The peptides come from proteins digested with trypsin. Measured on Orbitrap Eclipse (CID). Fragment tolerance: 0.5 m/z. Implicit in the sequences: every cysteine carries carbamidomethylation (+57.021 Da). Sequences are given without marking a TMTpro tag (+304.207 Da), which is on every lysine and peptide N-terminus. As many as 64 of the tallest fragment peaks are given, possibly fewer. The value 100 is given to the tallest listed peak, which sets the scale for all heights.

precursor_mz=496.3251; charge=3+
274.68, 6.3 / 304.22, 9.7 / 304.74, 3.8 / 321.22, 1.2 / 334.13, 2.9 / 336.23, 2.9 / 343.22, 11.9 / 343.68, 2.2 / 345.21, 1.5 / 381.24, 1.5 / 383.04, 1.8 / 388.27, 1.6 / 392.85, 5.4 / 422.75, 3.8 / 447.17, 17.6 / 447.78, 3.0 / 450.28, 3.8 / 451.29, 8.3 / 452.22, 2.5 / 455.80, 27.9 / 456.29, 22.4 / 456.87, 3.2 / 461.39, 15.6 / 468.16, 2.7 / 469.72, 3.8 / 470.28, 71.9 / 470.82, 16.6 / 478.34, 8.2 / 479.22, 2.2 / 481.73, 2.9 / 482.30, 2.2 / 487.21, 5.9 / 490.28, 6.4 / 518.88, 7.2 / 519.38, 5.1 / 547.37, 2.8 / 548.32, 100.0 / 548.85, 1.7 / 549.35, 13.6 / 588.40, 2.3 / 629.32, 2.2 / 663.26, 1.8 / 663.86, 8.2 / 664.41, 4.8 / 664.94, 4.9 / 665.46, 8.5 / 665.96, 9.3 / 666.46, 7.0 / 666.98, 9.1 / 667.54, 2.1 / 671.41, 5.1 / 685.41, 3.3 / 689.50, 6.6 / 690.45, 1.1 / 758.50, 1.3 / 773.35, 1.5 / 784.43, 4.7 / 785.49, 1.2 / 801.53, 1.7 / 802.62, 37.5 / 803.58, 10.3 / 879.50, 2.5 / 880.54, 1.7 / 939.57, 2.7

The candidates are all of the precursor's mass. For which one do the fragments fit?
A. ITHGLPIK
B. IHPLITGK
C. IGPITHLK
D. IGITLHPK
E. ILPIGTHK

Option D: IGITLHPK. Matches among the b and y ions: 4 for A, 5 for B, 4 for C, 12 for D and 6 for E.

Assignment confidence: 99%
Fragment assignments: 343.22 is y3 2+, 450.28 is y5 2+, 451.29 is y1, 452.22 is y1 iso1, 461.39 is b6-H2O 2+, 470.28 is b6 2+, 518.88 is b7 2+, 548.32 is y2, 588.40 is b3, 685.41 is y3, 689.50 is b4, 690.45 is b4 iso1, 802.62 is b5, 803.58 is b5 iso1, 939.57 is b6